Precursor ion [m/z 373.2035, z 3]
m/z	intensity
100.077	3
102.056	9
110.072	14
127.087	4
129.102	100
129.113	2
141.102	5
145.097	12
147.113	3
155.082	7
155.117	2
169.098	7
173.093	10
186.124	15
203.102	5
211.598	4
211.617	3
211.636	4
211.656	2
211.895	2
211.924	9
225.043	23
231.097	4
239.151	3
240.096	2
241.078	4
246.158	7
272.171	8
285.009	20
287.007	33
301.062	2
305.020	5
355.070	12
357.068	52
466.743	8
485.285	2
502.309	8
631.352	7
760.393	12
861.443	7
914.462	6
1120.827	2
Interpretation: GKATEEQARK
P(correct): 99%
Chemical formula: C45H80N16O17
Theoretical neutral mass: 1116.5887 Da
Precursor error: -0.1 ppm
Bonds covered: 6 of 9
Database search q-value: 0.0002
From protein: Phosphate acetyltransferase (pta, P39646)
Precursor neutral mass: 1116.589 Da
Annotated peaks:
m/z 102.06: Imm-E
m/z 129.10: y1-H2O
m/z 129.11: Imm-R
m/z 147.11: y1
m/z 169.10: b2-NH3
m/z 186.12: b2
m/z 239.15: b3-H2O
m/z 466.74: y8²⁺
m/z 485.29: y4-NH3
m/z 502.31: y4
m/z 631.35: y5
m/z 760.39: y6
m/z 861.44: y7
m/z 914.46: y8-H2O

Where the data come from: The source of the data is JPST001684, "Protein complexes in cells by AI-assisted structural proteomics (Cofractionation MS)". Species sampled: Bacillus subtilis subsp. subtilis str. 168. Protease for the digest: trypsin. Instrument | Q Exactive.